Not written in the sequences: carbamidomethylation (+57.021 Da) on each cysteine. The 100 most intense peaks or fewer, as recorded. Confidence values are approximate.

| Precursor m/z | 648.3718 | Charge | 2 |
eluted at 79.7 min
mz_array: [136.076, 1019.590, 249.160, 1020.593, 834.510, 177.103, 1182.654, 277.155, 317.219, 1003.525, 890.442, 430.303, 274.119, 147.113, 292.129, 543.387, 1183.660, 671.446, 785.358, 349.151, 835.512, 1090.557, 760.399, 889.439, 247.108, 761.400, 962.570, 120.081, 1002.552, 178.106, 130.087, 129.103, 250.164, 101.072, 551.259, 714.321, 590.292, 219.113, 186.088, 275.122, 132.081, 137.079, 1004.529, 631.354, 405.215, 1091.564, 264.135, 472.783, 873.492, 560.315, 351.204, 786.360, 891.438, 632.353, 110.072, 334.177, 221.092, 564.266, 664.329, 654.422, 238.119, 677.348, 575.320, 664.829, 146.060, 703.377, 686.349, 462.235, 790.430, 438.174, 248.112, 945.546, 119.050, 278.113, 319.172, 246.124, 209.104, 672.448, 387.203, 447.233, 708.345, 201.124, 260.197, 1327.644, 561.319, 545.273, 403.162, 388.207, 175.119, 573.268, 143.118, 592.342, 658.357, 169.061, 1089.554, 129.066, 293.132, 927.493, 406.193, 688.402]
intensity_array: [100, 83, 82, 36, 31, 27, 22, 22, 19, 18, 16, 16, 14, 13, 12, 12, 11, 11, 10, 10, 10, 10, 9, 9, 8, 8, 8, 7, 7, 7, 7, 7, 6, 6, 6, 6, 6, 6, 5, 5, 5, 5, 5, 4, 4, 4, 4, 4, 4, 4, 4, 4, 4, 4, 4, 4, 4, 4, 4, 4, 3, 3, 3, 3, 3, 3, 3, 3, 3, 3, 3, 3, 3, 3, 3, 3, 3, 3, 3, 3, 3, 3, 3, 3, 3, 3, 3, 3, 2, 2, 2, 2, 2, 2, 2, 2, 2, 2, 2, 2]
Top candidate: IYGQYQLLGIK (0.99)
Modified residues: none | Chemical formula: C62H98N14O16 | Monoisotopic mass: 1294.7285 Da | Precursor error: +0.4 ppm | Backbone bonds with an ion: 10 of 10 | Source protein: Pancreatic adenocarcinoma up-regulated factor (ZG16B, Q96DA0) | Residues: 131-141 | Protein's organism: Homo sapiens | Observed mass: 1294.729 Da | Order not fixed by the main ion series: none
Labelled peaks: 101.072: immonium Q, 129.103: y(1)-18, 130.087: y(1)-17, 136.076: immonium Y, 137.079: immonium Y 13C, 147.113: y(1), 186.088: internal-GQ, 221.092: internal-YG, 249.160: a(2), 250.164: a(2) 13C, 260.197: y(2), 264.135: internal-QY-28, 277.155: b(2), 292.129: internal-QY, 293.132: internal-QY 13C, 317.219: y(3), 334.177: b(3), 349.151: internal-YGQ, 405.215: internal-YQL, 430.303: y(4), 462.235: b(4), 543.387: y(5), 654.422: y(6)-17, 671.446: y(6), 672.448: y(6) 13C, 834.510: y(7), 835.512: y(7) 13C, 945.546: y(8)-17, 962.570: y(8), 1019.590: y(9), 1020.593: y(9) 13C, 1182.654: y(10), 1183.660: y(10) 13C

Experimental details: The sample comes from Homo sapiens. Sample details: material: saliva; clinical group: healthy; fraction: 1. Fragmentation technique: HCD.